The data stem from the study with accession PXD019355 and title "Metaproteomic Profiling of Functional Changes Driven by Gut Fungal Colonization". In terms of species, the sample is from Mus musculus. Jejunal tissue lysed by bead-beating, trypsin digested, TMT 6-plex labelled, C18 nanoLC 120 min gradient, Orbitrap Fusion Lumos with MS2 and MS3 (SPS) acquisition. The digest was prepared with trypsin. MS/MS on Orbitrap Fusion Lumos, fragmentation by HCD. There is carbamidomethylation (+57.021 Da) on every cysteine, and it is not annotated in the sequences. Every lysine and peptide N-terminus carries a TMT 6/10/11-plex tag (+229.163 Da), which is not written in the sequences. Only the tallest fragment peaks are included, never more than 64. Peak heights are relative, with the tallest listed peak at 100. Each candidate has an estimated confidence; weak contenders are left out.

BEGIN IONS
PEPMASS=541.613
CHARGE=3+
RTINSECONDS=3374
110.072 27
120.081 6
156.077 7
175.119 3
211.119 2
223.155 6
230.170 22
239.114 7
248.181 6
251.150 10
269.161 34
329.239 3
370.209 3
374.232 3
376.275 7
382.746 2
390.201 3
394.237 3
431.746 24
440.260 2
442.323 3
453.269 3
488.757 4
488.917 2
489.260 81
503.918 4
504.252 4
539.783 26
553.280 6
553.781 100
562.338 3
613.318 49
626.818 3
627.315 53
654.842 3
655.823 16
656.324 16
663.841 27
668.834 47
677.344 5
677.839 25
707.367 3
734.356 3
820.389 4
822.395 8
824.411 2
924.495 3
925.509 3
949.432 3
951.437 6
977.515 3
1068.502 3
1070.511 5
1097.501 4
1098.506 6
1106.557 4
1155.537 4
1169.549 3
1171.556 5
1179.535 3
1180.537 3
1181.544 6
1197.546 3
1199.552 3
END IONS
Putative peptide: CKDDEFTHL
Confidence in the match: 99%
Elemental formula: C65[13C]8H113N15[15N]2O22S
Intensity explained: 60%
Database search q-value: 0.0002
Protein: Calreticulin (Calr, P14211)
Protein positions: 163-171
Species: Mus musculus
Specificity: one end was not made by the enzyme
Assignments: 269.161: y2 +HL, 370.209: y3 +T, 390.201: b1 +C, 374.232: b2^2 +K, 431.746: b3^2 +D, 977.515: b4 +D, 489.260: b4^2, 1106.557: b5 +E, 553.781: b5^2, 627.315: b6^2 +F, 677.839: b7^2 +T, 251.150: y2-18, 668.834: b7-18^2, 211.119: int. TH-28, 239.114: int. TH, 110.072: H immonium, 120.081: F immonium, 230.170: tag ion